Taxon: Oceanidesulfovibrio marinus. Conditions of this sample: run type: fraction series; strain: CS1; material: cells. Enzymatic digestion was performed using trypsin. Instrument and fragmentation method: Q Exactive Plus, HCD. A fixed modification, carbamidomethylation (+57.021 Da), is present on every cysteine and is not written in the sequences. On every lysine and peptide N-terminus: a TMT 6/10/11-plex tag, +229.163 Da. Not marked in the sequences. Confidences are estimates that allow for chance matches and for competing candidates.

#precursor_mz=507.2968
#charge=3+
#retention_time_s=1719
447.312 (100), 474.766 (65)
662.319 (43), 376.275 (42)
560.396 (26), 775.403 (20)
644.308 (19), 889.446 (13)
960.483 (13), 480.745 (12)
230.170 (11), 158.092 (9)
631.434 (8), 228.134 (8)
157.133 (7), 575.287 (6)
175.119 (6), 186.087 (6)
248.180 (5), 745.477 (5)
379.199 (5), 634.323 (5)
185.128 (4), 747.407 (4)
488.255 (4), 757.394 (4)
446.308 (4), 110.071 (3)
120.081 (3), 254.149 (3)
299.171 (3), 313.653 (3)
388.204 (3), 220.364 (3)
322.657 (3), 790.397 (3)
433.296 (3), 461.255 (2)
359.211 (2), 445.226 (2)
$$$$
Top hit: EESSINALAK (high)
Molecular formula: C60[13C]8H116N14[15N]2O22; Calculated mass: 1518.8659 Da; Mass error: +1.7 ppm; Backbone bonds with an ion: 9 of 9; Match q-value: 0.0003; From protein: HEAT repeat domain-containing protein (DQK91_12870, A0A6P1ZFV3); Protein's organism: Oceanidesulfovibrio marinus; Precursor neutral mass: 1518.869 Da
Peak labels: 447.312 = y2; 662.319 = b4; 376.275 = y1; 560.396 = y3; 775.403 = b5; 644.308 = b4-H2O; 889.446 = b6; 960.483 = b7; 230.170 = whole tag; 158.092 = int. NA-CO; 631.434 = y4; 228.134 = int. IN; 157.133 = int. AL-CO; 575.287 = b3; 186.087 = int. NA; 745.477 = y5; 634.323 = a4; 185.128 = int. AL; 747.407 = a5; 488.255 = b2; 757.394 = b5-H2O; 299.171 = int. INA; 359.211 = b1